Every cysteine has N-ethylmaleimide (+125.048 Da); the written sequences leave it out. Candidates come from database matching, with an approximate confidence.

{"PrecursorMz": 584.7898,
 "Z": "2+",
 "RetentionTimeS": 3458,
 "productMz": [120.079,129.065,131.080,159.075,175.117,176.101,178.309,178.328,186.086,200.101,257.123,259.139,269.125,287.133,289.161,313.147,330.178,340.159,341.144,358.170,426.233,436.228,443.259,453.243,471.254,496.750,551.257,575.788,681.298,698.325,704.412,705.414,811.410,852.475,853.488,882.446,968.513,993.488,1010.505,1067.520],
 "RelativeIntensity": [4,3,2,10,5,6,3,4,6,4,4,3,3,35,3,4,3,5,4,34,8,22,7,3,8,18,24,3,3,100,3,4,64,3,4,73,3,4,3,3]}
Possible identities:
- TGQAIFDFNR (99%)
Formula: C52H77N15O16 | Monoisotopic mass: 1167.5673 Da | Precursor error: -1.9 ppm | Share of listed intensity explained: 91% | Bond coverage: 9 of 9 | Measured neutral mass: 1167.565 Da
Explained peaks: 175.117 [y1]; 289.161 [y2]; 436.228 [y3]; 551.257 [y4]; 698.325 [y5]; 811.410 [y6]; 882.446 [y7]; 1010.505 [y8]; 1067.520 [y9]; 159.075 [b2]; 287.133 [b3]; 358.170 [b4]; 471.254 [b5]; 681.298 [y5-NH3]; 993.488 [y8-NH3]; 496.750 [y8-H2O^2]; 269.125 [b3-H2O]; 340.159 [b4-H2O]; 341.144 [b4-NH3]; 453.243 [b5-H2O]; 131.080 [a2]; 259.139 [a3]; 330.178 [a4]; 443.259 [a5]; 575.788 [precursor-H2O^2]; 186.086 [internal GQ]; 200.101 [internal QA]; 257.123 [internal GQA]; 120.079 [immonium F]

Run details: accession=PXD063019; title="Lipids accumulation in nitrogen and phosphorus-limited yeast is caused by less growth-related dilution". The study's record names Yarrowia lipolytica and Rhodotorula toruloides. Sample details: strain: IFO0880; material: cells; method: label-free data-dependent acquisition, Orbitrap Fusion Lumos. Digest: trypsin. The technique used to fragment the peptides was HCD.